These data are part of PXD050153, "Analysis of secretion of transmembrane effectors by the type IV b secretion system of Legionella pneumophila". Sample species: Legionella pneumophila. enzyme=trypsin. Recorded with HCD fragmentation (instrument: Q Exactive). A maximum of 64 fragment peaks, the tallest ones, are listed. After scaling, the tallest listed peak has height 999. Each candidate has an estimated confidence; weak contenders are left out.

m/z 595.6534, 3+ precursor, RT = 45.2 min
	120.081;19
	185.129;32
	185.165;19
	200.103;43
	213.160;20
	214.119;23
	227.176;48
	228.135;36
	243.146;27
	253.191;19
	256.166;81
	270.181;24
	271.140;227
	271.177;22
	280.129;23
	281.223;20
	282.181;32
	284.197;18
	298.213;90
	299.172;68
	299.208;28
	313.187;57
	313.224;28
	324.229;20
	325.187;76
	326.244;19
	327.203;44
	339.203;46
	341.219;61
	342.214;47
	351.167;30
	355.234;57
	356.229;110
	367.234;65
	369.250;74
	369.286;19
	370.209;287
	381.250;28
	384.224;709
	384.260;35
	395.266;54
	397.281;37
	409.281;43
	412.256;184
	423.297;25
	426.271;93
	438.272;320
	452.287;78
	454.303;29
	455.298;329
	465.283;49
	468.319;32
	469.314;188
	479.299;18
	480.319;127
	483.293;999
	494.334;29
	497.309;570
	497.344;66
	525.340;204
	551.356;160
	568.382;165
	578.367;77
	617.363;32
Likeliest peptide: SEQVALNPSEISELIR, 60%
Neutral mass: 1783.938 Da
Fragment ions:
y2-NH3	271.177
y3-NH3	384.260
y5	617.363